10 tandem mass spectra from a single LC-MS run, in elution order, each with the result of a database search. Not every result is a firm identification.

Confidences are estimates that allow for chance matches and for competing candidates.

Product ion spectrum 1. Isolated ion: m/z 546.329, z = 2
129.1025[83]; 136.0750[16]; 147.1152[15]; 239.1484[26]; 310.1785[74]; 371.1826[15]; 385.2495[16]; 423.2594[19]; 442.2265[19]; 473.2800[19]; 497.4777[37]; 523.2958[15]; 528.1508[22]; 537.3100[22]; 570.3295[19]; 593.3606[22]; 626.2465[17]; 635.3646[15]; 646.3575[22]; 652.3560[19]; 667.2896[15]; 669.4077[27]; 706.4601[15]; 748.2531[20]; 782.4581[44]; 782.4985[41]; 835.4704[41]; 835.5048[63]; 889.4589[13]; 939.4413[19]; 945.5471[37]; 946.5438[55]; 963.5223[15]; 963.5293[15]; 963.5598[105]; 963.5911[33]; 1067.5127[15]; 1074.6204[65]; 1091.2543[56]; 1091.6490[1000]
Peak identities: 129.1025 y1-H2O, 136.0750 imm(Y), 147.1152 y1, 239.1484 b2-H2O, 310.1785 y2, 423.2594 y3, 473.2800 b8²⁺, 570.3295 b5, 593.3606 y5, 652.3560 b6-NH3, 669.4077 b6, 706.4601 y6, 782.4985 b7, 835.5048 y7, 945.5471 b8, 946.5438 y8-NH3, 963.5598 y8, 1091.6490 p
Matches: {"KQELAVLYK": "confident, 99%"}
PTMs: none | Theoretical neutral mass: 1090.6386 Da | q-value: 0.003 | Protein: Williams-beuren syndrome critical region protein (D915_008989, A0A4E0RXD8) | Position in protein: 84-92 | Protein's organism: Fasciola hepatica | Observed mass: 1090.643 Da

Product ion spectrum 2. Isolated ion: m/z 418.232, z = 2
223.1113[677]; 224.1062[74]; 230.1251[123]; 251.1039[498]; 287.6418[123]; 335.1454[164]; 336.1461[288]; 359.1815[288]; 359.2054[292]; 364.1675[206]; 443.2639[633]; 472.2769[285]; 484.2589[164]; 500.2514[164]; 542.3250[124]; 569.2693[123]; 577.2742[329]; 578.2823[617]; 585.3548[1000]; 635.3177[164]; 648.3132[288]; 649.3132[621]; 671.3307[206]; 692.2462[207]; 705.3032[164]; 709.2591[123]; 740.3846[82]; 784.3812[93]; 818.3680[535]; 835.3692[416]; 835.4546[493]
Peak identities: 223.1113 a2, 251.1039 b2, 472.2769 y4, 585.3548 y5, 671.3307 b6-H2O, 835.4546 p
Matches: {"SYLLPDK": "fairly confident, 85%"}
PTMs: none | Theoretical neutral mass: 834.4487 Da | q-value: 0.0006 | Protein: Synaptotagmin 4 (D915_004300, A0A4E0RUZ6) | Position in protein: 686-692 | Protein's organism: Fasciola hepatica | Observed mass: 834.449 Da

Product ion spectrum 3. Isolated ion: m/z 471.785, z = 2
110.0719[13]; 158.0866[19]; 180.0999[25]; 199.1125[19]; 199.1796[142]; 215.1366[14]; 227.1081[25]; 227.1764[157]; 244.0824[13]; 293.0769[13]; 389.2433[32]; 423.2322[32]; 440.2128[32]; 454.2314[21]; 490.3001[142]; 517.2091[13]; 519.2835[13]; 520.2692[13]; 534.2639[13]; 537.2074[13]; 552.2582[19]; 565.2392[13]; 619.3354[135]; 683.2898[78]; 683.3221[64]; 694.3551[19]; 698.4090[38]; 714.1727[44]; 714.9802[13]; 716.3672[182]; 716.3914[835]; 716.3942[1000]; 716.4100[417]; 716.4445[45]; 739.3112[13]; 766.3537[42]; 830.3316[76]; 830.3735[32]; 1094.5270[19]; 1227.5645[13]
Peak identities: none
Matches: none found
Observed mass: 941.555 Da

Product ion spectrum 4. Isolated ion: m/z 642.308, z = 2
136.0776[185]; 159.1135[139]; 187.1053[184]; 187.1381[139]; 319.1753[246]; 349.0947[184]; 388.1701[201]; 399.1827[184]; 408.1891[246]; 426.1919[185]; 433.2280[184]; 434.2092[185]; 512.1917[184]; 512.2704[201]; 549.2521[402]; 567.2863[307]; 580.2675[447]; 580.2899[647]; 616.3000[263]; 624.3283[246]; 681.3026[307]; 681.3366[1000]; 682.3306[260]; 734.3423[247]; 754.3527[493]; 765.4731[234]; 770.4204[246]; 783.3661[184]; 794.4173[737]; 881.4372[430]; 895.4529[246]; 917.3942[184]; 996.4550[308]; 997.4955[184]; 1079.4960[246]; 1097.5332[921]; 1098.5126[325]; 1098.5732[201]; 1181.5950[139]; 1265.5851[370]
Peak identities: none
Matches: unidentified
Observed mass: 1282.601 Da

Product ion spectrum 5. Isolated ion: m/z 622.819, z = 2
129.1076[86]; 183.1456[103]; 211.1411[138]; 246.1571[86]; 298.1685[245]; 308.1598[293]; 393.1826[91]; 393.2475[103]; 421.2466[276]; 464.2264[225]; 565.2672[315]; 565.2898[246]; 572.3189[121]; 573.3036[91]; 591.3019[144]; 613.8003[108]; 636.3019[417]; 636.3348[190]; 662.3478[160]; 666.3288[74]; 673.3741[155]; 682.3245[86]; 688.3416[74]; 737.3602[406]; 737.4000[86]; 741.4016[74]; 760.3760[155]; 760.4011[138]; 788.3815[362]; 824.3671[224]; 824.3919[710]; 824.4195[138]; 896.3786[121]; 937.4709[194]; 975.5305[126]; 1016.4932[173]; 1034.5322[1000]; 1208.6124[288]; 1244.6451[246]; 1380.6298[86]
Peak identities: 246.1571 y2, 308.1598 b3, 393.2475 a4, 421.2466 b4, 464.2264 y4, 565.2672 y5, 591.3019 b6-H2O, 636.3019 y6, 662.3478 b7-H2O, 737.3602 y7, 824.3919 y8, 937.4709 y9, 1034.5322 y10
Matches: {"[-17.0265]-QVPLSTATAM[+15.9949]AR": "confident, 99%"}
PTMs: cyclisation to pyroglutamate on the N-terminus and oxidation on M10 | Theoretical neutral mass: 1243.6231 Da | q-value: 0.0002 | Protein: Rab-protein 8 (D915_004592, A0A2H1CH07) | Position in protein: 152-163 | Protein's organism: Fasciola hepatica | Observed mass: 1243.623 Da

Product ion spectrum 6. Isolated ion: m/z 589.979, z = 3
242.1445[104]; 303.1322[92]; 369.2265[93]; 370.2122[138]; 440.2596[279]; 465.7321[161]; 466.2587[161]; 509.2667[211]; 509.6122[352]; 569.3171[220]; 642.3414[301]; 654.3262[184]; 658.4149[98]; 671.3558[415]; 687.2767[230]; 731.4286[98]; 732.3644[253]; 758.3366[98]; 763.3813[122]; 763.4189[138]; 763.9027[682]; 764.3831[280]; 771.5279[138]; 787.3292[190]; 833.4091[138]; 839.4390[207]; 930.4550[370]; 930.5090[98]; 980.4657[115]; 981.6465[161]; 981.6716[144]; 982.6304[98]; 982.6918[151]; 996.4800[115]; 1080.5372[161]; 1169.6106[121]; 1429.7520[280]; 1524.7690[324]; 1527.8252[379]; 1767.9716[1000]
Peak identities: none
Matches: unidentified
Observed mass: 1766.915 Da

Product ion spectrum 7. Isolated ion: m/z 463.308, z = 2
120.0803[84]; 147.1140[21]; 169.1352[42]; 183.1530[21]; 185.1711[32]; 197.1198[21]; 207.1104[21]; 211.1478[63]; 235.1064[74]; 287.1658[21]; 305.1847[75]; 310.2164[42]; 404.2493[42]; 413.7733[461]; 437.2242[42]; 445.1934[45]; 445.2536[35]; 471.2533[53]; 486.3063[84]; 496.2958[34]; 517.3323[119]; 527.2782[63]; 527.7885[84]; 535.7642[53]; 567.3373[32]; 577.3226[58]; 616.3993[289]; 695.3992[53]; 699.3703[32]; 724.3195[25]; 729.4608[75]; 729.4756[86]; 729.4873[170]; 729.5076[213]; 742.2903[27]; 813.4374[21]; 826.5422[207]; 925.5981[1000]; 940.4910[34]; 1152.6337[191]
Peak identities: 147.1140 y1, 169.1352 a2, 287.1658 y3-H2O, 305.1847 y3, 310.2164 b3, 404.2493 y4, 413.7733 y8²⁺, 517.3323 y5, 616.3993 y6, 729.4873 y7, 826.5422 y8
Matches: {"VPIVLVGTK": "confident, 99%"}
PTMs: none | Theoretical neutral mass: 924.6008 Da | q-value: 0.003 | Protein: Rho GTP binding protein RhoG (D915_007859, A0A4E0R1X0) | Position in protein: 117-125 | Protein's organism: Fasciola hepatica | Observed mass: 924.601 Da

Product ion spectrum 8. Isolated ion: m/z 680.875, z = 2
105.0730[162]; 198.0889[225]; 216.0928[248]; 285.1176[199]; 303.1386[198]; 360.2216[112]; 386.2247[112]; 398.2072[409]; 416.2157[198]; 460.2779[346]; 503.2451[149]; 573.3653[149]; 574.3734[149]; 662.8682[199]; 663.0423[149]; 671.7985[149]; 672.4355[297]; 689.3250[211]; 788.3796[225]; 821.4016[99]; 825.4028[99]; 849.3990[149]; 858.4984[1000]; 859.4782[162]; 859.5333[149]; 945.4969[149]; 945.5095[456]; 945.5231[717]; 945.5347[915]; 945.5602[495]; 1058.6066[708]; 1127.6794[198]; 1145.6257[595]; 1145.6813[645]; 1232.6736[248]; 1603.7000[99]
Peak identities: 398.2072 b4-H2O, 416.2157 b4, 503.2451 b5, 573.3653 y5, 788.3796 b8, 858.4984 y8, 945.5231 y9
Matches: {"DATKSLGDAEILK": "doubtful, 25%"}
Observed mass: 1359.735 Da

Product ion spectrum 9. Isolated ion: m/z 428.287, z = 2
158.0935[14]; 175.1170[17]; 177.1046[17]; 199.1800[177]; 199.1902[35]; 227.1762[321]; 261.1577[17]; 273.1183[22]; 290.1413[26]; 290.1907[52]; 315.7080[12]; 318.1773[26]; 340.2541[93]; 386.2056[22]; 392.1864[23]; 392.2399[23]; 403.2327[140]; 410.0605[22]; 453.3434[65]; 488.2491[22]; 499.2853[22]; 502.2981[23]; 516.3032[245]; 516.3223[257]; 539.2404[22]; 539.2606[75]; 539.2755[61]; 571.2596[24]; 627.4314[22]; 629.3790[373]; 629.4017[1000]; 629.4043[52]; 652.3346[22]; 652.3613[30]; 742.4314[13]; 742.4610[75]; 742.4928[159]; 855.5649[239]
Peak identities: 158.0935 y1-NH3, 175.1170 y1, 199.1800 a2, 227.1762 b2, 273.1183 y2-NH3, 290.1413 y2, 340.2541 b3, 386.2056 y3-NH3, 403.2327 y3, 453.3434 b4, 499.2853 y4-NH3, 516.3223 y4, 629.4017 y5, 742.4928 y6, 855.5649 p
Matches: {"ILILLDR": "fairly confident, 95%"}
PTMs: none | Theoretical neutral mass: 854.5589 Da | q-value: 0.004 | Observed mass: 854.559 Da

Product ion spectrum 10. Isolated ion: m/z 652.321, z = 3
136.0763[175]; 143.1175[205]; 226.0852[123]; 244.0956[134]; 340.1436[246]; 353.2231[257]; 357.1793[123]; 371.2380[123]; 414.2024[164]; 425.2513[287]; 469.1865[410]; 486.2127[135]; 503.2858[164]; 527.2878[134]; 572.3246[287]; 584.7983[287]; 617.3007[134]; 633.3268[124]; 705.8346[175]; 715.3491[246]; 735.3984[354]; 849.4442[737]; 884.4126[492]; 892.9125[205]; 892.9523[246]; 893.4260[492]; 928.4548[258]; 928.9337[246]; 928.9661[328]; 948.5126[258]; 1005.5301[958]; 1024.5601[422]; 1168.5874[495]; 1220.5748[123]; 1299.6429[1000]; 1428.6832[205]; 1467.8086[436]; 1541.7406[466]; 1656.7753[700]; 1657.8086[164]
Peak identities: none
Matches: none found
Observed mass: 1953.941 Da

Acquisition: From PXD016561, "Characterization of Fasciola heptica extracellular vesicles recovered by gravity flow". In terms of species, the sample is from Fasciola hepatica. The sample: material: extracellular vesicles from excretory-secretory products; time: adult stage, 5 h culture; extract: gravity flow dialysis isolation. The digestion used trypsin.